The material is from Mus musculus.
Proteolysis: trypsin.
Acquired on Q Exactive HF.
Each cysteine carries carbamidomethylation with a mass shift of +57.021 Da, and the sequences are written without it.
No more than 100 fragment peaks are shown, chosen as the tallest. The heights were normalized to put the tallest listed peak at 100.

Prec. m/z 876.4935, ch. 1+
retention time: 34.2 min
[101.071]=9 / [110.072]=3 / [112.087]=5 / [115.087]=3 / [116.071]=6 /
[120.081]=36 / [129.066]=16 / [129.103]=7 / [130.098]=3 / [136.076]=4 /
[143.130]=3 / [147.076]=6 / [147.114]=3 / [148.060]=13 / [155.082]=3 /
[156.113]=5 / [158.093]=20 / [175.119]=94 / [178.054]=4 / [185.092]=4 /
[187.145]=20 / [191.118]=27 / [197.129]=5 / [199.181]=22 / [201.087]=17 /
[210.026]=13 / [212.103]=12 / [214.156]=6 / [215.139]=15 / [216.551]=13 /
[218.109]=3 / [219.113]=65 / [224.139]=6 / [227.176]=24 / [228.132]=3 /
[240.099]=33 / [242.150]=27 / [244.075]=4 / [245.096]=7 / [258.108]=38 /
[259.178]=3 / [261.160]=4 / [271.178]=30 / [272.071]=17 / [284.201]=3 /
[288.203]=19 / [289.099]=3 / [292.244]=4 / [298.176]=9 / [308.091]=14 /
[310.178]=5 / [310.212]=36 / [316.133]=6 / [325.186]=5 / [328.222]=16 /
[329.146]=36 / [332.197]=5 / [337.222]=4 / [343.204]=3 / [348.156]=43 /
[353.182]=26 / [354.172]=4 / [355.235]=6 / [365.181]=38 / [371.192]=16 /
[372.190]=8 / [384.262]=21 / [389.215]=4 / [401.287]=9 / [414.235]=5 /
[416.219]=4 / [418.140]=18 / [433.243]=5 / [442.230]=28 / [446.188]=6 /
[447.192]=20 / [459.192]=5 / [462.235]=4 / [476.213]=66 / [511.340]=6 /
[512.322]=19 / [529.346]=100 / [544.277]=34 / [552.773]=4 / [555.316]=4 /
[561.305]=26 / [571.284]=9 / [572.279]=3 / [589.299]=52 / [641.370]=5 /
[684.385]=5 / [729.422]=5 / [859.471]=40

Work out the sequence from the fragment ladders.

Precursor m/z = 876.4935, charge = 1+, neutral mass = 875.486 Da.

y ladder, read from the C-terminal end, beginning with water plus a proton (19.018):
y1 175.119: +156.101 = R
y2 288.203: +113.084 = L/I
y3 401.287: +113.084 = L/I
y4 529.346: +128.059 = Q
y6 729.422: +200.076 = a gap that may be A + E (this step gives no order)
Delta (MH+ - last y): 147.07 = F

Start at 1.007 (a proton) and follow the b series from the N-terminus:
b2 219.113: +218.106 = a gap that may be A + F (this step gives no order)
b3 348.156: +129.043 = E
b4 476.213: +128.057 = Q
b5 589.299: +113.086 = L/I
Whole peptide (MH+, less water) minus the last b ion: 269.18 = a gap that may be L/I + R (this step gives no order)

From b 219.113, y 729.422 and the neutral mass: 71.03 = A

The matched peptide is FAEQLIR, calculated mass 875.487 Da. Caveat: nothing in these steps tells L from I.

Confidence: firm, 99%
Fragment matches:
101.07  Imm-Q
112.09  Imm-R-NH3
120.08  Imm-F
175.12  y1
191.12  a2
199.18  int. LI-CO
201.09  int. AE
214.16  int. QL-CO
219.11  b2
227.18  int. LI
240.10  int. EQ-H2O
242.15  int. QL
258.11  int. EQ
288.20  y2
329.15  int. AEQ
348.16  b3
353.18  int. EQL-H2O
355.24  int. QLI
371.19  int. EQL
401.29  y3
442.23  int. AEQL
459.19  b4-NH3
476.21  b4
512.32  y4-NH3
529.35  y4
561.31  a5
571.28  b5-H2O
589.30  b5
729.42  y6
859.47  p-NH3